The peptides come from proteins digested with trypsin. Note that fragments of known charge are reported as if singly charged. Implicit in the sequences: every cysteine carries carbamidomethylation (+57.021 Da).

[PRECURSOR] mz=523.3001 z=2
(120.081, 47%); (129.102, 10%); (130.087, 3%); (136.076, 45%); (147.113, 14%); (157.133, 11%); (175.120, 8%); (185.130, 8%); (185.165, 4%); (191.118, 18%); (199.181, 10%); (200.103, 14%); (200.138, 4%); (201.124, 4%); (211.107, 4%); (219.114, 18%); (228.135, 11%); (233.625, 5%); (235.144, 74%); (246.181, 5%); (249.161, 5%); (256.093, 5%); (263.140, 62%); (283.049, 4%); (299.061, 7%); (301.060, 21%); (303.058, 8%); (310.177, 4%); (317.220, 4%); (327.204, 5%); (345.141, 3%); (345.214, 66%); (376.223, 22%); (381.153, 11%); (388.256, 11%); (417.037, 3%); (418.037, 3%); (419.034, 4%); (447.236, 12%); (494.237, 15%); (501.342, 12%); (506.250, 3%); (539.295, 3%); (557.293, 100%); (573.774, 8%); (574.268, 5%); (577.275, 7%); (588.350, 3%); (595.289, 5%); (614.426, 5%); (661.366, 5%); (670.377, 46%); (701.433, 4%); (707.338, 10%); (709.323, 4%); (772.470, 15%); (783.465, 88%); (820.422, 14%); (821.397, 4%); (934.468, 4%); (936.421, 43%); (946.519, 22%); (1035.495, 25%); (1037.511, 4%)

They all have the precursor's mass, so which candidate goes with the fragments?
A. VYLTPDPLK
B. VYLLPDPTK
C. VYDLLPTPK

Candidate B. Tally of matched b and y ions: 6 for A, 8 for B and 5 for C.

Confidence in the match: very strong
Fragment ions: 147.113 [y1]; 345.214 [y3]; 557.293 [y5]; 670.377 [y6]; 783.465 [y7]; 946.519 [y8]; 263.140 [b2]; 376.223 [b3]; 129.102 [y1-H2O]; 130.087 [y1-NH3]; 327.204 [y3-H2O]; 235.144 [a2]; 136.076 [imm Y]